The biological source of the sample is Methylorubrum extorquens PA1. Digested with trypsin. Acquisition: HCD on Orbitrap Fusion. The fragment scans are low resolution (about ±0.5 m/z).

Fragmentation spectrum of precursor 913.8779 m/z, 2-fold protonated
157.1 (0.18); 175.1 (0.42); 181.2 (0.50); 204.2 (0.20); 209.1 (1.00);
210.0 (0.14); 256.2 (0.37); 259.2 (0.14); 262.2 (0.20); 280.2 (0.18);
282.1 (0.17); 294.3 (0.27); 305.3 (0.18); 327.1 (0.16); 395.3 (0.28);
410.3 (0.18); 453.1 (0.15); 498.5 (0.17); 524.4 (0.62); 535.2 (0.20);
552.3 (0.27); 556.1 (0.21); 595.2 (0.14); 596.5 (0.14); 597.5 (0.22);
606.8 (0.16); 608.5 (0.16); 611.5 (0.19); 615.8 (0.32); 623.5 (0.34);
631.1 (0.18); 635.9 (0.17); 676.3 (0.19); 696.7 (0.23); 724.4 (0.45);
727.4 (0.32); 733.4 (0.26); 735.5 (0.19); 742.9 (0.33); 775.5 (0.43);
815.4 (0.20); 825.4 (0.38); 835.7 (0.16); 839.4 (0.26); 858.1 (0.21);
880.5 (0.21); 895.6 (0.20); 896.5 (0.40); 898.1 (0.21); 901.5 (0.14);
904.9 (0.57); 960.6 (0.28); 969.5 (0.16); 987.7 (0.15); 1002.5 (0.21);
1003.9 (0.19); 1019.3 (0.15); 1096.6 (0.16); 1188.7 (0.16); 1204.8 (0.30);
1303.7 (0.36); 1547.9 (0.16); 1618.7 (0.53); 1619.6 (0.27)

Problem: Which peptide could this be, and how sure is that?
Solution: HAADEVSDYAEDAYDR - high, 99%

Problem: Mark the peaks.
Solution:
157.1	y1-H2O
175.1	y1
181.2	a2
209.1	b2
262.2	b3-H2O
280.2	b3
395.3	b4
453.1	y3
524.4	y4 or b5
623.5	b6
825.4	b8
839.4	y7
904.9	precursor-H2O++
1002.5	y8
1188.7	b11
1204.8	y10
1303.7	y11
1547.9	y13
1618.7	y14
1619.6	y14 13C